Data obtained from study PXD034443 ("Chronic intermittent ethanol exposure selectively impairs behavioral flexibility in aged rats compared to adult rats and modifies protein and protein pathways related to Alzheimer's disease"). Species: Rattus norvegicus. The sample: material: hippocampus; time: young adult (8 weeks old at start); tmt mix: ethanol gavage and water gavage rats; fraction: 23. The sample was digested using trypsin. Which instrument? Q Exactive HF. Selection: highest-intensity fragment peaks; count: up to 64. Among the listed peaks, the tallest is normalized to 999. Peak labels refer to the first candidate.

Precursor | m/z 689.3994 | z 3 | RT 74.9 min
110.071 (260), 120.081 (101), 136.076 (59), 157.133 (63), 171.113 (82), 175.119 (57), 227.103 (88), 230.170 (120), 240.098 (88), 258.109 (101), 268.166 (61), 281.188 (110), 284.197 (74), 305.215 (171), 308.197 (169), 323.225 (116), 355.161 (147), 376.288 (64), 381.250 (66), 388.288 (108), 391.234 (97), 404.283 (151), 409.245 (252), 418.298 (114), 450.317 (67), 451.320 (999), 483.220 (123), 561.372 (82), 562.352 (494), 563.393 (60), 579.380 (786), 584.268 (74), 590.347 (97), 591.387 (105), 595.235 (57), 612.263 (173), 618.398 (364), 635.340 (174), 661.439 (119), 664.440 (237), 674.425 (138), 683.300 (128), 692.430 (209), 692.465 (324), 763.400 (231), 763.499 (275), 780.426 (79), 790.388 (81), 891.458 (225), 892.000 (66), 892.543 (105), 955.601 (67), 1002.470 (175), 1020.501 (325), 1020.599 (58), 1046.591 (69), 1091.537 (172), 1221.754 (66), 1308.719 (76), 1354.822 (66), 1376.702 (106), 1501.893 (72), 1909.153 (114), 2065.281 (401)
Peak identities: 171.113: b2, 268.166: internal GLP, 284.197: b3, 305.215: intact tag, 308.197: internal LPP, 355.161: internal PEQ, 381.250: b4, 409.245: internal PPLT, 451.320: y1, 483.220: internal PEQQ, 561.372: y2-H2O, 562.352: y2-NH3, 563.393: a6, 579.380: y2, 591.387: b6, 612.263: internal PEQQE, 635.340: internal PPLTPE, 664.440: a7, 674.425: b7-H2O, 683.300: internal PEQQEA, 692.430: b7, 692.465: y3, 763.499: y4, 892.000: y13++, 892.543: y5, 1020.599: y6, 1046.591: b10
Call: LGLPPLTPEQQEALQK(tmtpro)
Estimated confidence: confident
PTMs: a TMTpro tag on K16 | Formula: C87[13C]7H157N21[15N]2O28 | Calculated mass: 2065.1744 Da | Error: +1.0 ppm | Explained intensity: 54% | Bond coverage: 11 of 15 | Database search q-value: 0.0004 | Precursor neutral mass: 2065.176 Da | Stretches of unproven order: L1-G2, P5-L6, P8-Q10